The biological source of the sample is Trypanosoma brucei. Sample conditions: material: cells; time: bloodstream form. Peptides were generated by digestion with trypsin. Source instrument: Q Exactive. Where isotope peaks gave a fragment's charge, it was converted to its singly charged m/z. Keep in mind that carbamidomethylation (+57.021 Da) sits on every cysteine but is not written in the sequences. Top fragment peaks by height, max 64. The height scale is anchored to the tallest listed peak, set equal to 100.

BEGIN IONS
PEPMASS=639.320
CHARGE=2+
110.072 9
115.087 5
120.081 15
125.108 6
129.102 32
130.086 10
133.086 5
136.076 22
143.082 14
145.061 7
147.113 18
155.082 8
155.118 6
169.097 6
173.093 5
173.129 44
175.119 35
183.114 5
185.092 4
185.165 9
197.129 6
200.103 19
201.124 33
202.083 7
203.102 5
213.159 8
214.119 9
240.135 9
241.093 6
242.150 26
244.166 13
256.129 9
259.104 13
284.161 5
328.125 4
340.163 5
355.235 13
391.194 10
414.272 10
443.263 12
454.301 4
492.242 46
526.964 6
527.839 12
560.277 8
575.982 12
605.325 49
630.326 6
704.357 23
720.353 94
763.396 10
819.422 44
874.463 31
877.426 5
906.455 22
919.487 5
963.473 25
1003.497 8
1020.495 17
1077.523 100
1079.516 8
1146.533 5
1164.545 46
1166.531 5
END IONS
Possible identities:
1) LSGGGSVDITTDR | 0.99
PTMs: none; Elemental formula: C51H88N16O22; Matched intensity: 57%; Bond coverage: 11 of 12; Protein match: glycine--tRNA ligase (Tb11.01.1400, Q383W5); Protein positions: 425-437; Organism: Trypanosoma brucei; Observed mass: 1276.625 Da
Matched peaks: 175.12 y1 +R, 391.19 y3 +TD, 492.24 y4 +T, 605.33 y5 +I, 720.35 y6 +D, 819.42 y7 +V, 906.46 y8 +S, 963.47 y9 +G, 1020.50 y10 +G, 1077.52 y11 +G, 1164.55 y12 +S, 201.12 b2 +LS, 1146.53 y12-H2O, 183.11 b2-H2O, 240.14 b3-H2O, 173.13 a2, 145.06 int SG, 185.09 int TT-H2O, 202.08 int SGG, 203.10 int TT, 259.10 int SGGG